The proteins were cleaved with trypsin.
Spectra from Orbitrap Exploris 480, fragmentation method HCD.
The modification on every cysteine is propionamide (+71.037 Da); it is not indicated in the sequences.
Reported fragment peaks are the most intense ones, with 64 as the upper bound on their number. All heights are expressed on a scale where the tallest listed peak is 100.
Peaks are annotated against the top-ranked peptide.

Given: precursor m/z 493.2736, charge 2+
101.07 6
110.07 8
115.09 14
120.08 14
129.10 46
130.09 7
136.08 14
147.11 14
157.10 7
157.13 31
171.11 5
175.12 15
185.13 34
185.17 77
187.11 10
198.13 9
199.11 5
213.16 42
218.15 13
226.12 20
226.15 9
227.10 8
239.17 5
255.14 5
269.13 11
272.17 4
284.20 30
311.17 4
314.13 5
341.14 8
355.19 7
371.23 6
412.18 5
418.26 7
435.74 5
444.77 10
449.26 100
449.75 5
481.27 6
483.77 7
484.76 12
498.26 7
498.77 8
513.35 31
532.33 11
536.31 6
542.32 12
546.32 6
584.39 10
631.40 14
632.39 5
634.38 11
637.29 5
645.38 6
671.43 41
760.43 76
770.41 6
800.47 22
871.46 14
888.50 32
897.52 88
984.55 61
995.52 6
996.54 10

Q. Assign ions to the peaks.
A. 147.11 (y1) | 218.15 (y2) | 418.26 (y4) | 546.32 (y5) | 645.38 (y6) | 760.43 (y7) | 226.12 (b2) | 341.14 (b3) | 129.10 (y1-H2O) | 130.09 (y1-NH3) | 871.46 (y8-NH3) | 435.74 (y8-H2O++) | 637.29 (b6-H2O) | 198.13 (a2) | 484.76 (precursor-NH3++) | 101.07 (immonium Q)

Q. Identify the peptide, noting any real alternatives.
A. PQDVQSIAK (almost certain, 99%)